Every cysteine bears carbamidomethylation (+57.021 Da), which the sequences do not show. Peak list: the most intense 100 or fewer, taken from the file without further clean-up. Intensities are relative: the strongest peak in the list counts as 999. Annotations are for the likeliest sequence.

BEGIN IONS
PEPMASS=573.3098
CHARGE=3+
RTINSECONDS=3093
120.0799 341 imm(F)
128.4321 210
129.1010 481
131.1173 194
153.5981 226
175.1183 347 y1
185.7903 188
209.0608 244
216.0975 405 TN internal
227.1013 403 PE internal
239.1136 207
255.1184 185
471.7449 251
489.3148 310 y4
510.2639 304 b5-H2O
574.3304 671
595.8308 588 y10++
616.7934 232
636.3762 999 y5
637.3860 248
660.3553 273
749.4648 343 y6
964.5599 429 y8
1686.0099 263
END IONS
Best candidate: QAITNPENTIFSVKR
Confidence: very likely, 90%
Modified residues: none
Chemical formula: C75H124N22O24
Error: -4.8 ppm
Share of listed intensity explained: 54%
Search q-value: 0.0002
Protein: Chaperone protein DnaK (dnaK, A0A0K2GDF1)
Protein positions: 57-71
Species: Nitrospira moscoviensis
Observed mass: 1716.908 Da
Order not shown by the fragments: Q1-N5, P6-E7, N8-T9, S12-K14

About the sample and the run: Taxonomy: Nitrospira moscoviensis. Experimental condition: run type: fraction series; strain: M-1; genome: NZ_CP011801.1; material: cells; medium: NOB mineral salts medium with nitrite; setting: membrane bioreactor, steady state; extract: soluble protein fraction, high pH reversed-phase fractionated; fraction: high pH fraction 7. Digestion of the proteins employed trypsin. Spectrometer: Q Exactive.